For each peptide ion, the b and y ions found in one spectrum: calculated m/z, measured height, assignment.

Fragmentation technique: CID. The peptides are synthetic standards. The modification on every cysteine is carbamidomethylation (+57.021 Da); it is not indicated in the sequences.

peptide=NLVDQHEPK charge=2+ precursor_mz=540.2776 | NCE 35
228.134|25 = b2
244.166|42 = y2
319.666|2 = y5++
327.203|36 = b3
354.177|1 = b6++
373.208|10 = y3
377.180|4 = y6++
418.698|3 = b7++
426.714|66 = y7++
442.230|9 = b4
467.225|10 = b8++
483.256|38 = y8++
510.267|20 = y4
570.288|2 = b5
638.326|23 = y5
707.347|17 = b6
753.353|87 = y6
836.390|55 = b7
852.421|100 = y7
933.442|2 = b8

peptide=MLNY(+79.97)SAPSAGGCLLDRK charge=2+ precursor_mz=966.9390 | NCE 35
303.214|6 = y2
359.175|2 = b3
418.241|3 = y3
495.263|1 = y9++
531.325|4 = y4
587.306|4 = y11++
602.204|7 = b4
622.824|1 = y12++
644.409|5 = y5
666.340|2 = y13++
689.236|3 = b5
760.274|11 = b6
787.855|18 = y14++
804.440|5 = y6
844.877|34 = y15++
857.326|5 = b7
861.461|10 = y7
893.886|4 = b16++
901.419|7 = y16++
918.483|26 = y8
944.358|11 = b8
989.520|7 = y9
1015.395|4 = b9
1072.417|2 = b10
1076.552|6 = y10
1129.438|2 = b11
1173.604|100 = y11
1244.642|20 = y12
1289.469|1 = b12
1331.674|17 = y13
1402.553|3 = b13
1515.637|2 = b14
1574.703|2 = y14
1630.664|12 = b15
1688.746|1 = y15

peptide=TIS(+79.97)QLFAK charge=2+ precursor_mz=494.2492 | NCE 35
147.113|2 = y1
215.139|24 = b2
218.150|9 = y2
365.218|18 = y3
382.137|5 = b3
443.725|7 = y7++
478.302|10 = y4
510.196|1 = b4
606.361|7 = y5
623.280|5 = b5
770.348|1 = b6
773.359|100 = y6
841.386|2 = b7

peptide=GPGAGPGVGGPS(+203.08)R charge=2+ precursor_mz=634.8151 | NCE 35
212.103|6 = b3
283.140|25 = b4
340.162|32 = b5
465.230|9 = y2
494.236|24 = b7
529.267|3 = y10++
557.778|10 = y11++
562.283|9 = y3
593.304|42 = b8
606.304|5 = y12++
619.305|19 = y4
650.326|5 = b9
676.326|100 = y5
707.347|2 = b10
775.394|11 = y6
832.416|5 = y7
929.469|63 = y8
986.490|63 = y9
1057.527|4 = y10
1094.511|3 = b12
1114.549|6 = y11